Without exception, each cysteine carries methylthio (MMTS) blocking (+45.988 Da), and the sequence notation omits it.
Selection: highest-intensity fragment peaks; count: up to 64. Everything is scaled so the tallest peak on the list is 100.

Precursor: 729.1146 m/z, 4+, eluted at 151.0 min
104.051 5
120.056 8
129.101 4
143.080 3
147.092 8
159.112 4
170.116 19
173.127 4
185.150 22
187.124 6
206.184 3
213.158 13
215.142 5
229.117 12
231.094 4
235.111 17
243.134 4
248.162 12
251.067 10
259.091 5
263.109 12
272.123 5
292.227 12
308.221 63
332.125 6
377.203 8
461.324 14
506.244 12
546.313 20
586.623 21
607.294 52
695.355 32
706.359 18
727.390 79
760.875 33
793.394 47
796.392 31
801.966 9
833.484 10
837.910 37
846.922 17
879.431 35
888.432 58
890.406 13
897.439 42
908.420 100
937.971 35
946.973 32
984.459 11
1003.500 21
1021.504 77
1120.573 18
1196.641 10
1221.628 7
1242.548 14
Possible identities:
  KKGEFVGNATLDEMATTVLDSVTEETK 99%
Modified residues: none
Error: -1.1 ppm
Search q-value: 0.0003
From protein: Piwi domain-containing protein (HPBE_LOCUS10154, A0A183FQV4)
Protein positions: 73-99
Protein's organism: Heligmosomoides polygyrus
Precursor neutral mass: 2912.429 Da
Labelled peaks:
mz,ion
104.051,imm. M
129.101,b2++
213.158,VL internal
229.117,LD internal
248.162,y2+
259.091,EE internal
332.125,EMA internal
377.203,y3+
506.244,y4+
607.294,y5+
695.355,b13++
706.359,y6+
760.875,b14++
793.394,y7+
796.392,b15++
837.910,b16-H2O++
846.922,b16++
888.432,b17-H2O++
890.406,y8-H2O+
897.439,b17++
908.420,y8+
937.971,b18-H2O++
946.973,b18++
1021.504,y9+
1120.573,y10+
1221.628,y11+

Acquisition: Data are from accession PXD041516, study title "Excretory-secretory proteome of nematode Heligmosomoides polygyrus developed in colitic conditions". The sample was obtained from Heligmosomoides polygyrus bakeri. Protein digestion was performed with trypsin. Note that the instrument was LTQ Orbitrap Elite.